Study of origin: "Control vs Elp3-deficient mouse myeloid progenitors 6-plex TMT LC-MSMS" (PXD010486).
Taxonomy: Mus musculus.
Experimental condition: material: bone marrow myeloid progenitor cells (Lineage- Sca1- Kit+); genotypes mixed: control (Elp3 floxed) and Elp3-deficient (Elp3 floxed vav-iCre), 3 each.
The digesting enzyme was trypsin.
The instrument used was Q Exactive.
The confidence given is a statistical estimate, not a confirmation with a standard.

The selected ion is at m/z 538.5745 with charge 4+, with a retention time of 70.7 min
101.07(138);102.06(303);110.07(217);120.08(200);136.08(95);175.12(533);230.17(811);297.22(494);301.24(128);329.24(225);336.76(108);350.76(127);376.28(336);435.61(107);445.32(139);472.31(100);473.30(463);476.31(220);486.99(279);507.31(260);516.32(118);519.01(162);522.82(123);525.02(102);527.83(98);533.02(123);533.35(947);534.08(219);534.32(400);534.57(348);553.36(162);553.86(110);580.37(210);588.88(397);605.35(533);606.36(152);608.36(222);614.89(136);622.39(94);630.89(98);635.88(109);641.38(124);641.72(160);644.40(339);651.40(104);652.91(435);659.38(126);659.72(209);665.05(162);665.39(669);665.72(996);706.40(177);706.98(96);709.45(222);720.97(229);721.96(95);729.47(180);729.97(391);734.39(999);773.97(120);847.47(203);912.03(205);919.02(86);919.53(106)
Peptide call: (tmt)-VFEELQATDK(tmt)K(tmt)R, 0.99
Calculated mass: 2150.2668 Da
Mass error: +1.0 ppm
Intensity explained: 56%
Marked peaks: [(101.07, "immonium Q"), (102.06, "immonium E"), (120.08, "immonium F"), (175.12, "y1"), (230.17, "cleaved tag"), (297.22, "y3^3"), (301.24, "a1"), (329.24, "b1"), (435.61, "y7^3"), (445.32, "y3^2"), (473.30, "y8^3"), (476.31, "b2"), (516.32, "y9^3"), (534.08, "prec-H2O^4"), (534.32, "prec-NH3^4"), (534.57, "prec-NH3^4 M+1"), (553.36, "y5^2"), (580.37, "y6-NH3^2"), (588.88, "y6^2"), (605.35, "b3"), (608.36, "y11^3"), (644.40, "y7-NH3^2"), (652.91, "y7^2"), (659.72, "b11^3"), (706.40, "a4"), (709.45, "y8^2"), (734.39, "b4"), (773.97, "y9^2"), (847.47, "b5"), (912.03, "y11^2")]